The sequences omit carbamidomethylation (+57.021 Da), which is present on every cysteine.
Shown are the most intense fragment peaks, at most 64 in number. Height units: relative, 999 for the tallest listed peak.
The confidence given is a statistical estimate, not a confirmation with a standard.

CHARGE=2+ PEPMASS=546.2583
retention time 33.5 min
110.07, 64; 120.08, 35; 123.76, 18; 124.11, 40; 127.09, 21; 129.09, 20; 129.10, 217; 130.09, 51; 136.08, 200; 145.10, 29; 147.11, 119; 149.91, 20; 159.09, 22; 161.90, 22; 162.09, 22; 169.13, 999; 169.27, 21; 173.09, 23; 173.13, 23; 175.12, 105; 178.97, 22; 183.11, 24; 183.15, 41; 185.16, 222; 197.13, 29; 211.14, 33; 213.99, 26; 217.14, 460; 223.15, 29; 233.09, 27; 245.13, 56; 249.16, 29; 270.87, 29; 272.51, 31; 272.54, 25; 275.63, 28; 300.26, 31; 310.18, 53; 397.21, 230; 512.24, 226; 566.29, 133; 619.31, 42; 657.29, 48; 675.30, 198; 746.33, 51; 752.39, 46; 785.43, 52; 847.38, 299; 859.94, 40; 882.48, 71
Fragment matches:
- y1, 147.11
- y2, 310.18
- y3, 397.21
- y4, 512.24
- y5, 675.30
- y6, 746.33
- y7, 847.38
- b2, 245.13
- y1-H2O, 129.10
- y1-NH3, 130.09
- y5-H2O, 657.29
- a2, 217.14
- internal TA-CO, 145.10
- internal TA, 173.09
- internal MT, 233.09
- Imm-Y, 136.08
Match: LMTAYN(deam)SYK
Posterior probability: 0.99
Formula: C49H74N10O16S
Bond coverage: 7 of 8
Source protein: Protein sel-1 homolog 1 (SEL1L, Q9UBV2)
Location: 559-567
Neutral mass: 1090.502 Da
Residues whose order the peaks leave open: L1-M2

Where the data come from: In terms of species, the sample is from Homo sapiens. The protease here was trypsin. Fragmentation | HCD.